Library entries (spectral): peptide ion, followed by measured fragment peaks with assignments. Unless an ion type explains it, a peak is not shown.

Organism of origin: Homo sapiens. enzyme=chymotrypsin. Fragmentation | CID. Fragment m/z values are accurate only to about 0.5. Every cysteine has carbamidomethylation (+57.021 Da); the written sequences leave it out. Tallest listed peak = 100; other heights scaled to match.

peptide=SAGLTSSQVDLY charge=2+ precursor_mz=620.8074
[182.06,12] (y1)
[295.13,11] (y2)
[329.25,9] (b4)
[410.23,24] (y3)
[430.23,14] (b5)
[499.28,9] (b6-H2O)
[509.30,14] (y4)
[517.24,13] (b6)
[611.79,77] (precursor-H2O^2+)
[724.32,17] (y6)
[732.32,24] (b8)
[811.35,17] (y7)
[813.35,21] (b9-H2O)
[831.38,62] (b9)
[832.39,17] (b9 isotope)
[912.42,12] (y8)
[946.43,37] (b10)
[947.40,15] (b10 isotope)
[1041.56,12] (b11-H2O)
[1059.53,100] (b11)
[1060.52,31] (b11 isotope)
Chance of being right: 99%

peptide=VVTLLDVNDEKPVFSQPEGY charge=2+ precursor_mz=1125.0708
[465.24,100] (y4)
[466.28,23] (y4 isotope)
[680.36,23] (y6)
[740.45,19] (b7)
[827.39,31] (y7)
[828.39,18] (y7 isotope)
[1023.48,90] (y9)
[1024.46,59] (y9 isotope)
[1034.74,26] (b19^2+)
[1075.65,25] (y19^2+)
[1098.65,53] (b10)
[1099.60,27] (b10 isotope)
[1151.56,27] (y10)
[1226.65,47] (b11)
[1227.66,35] (b11 isotope)
[1280.65,20] (y11)
[1395.71,24] (y12)
[1422.77,43] (b13)
[1423.72,39] (b13 isotope)
[1509.68,23] (y13)
[1510.66,27] (y13 isotope)
[1569.85,24] (b14)
[1784.91,87] (b16)
Chance of being right: 99%

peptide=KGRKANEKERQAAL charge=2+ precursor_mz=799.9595
[342.22,7] (b3)
[558.35,38] (y5)
[559.33,15] (y5 isotope)
[599.50,21] (b10^2+)
[655.40,16] (b6)
[663.61,10] (b11^2+)
[687.44,13] (y6)
[734.74,38] (b13^2+)
[736.41,18] (y13^2+)
[756.44,11] (a7)
[784.46,31] (b7)
[785.39,15] (b7 isotope)
[791.39,100] (precursor-H2O^2+)
[815.52,28] (y7)
[816.45,11] (y7 isotope)
[912.57,9] (b8)
[1024.53,7] (b9-NH3)
[1041.68,29] (b9)
[1042.66,22] (b9 isotope)
[1129.66,9] (y10)
[1130.76,7] (y10 isotope)
[1257.73,14] (y11)
Chance of being right: 99%

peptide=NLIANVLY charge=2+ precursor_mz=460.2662
[136.08,4] (Y immonium)
[165.07,13] (y1-NH3)
[182.09,54] (y1)
[200.13,4] (a2)
[228.14,6] (b2)
[295.18,13] (y2)
[313.16,3] (a3)
[341.23,10] (b3)
[412.18,2] (b4)
[451.17,13] (precursor-H2O^2+)
[526.31,6] (b5)
[579.29,10] (y5)
[580.31,3] (y5 isotope)
[608.32,3] (b6-NH3)
[625.37,24] (b6)
[626.36,5] (b6 isotope)
[692.33,14] (y6)
[693.40,2] (y6 isotope)
[721.45,54] (b7-NH3)
[722.36,14] (b7-NH3 isotope)
[738.42,100] (b7)
[739.42,21] (b7 isotope)
Chance of being right: 99%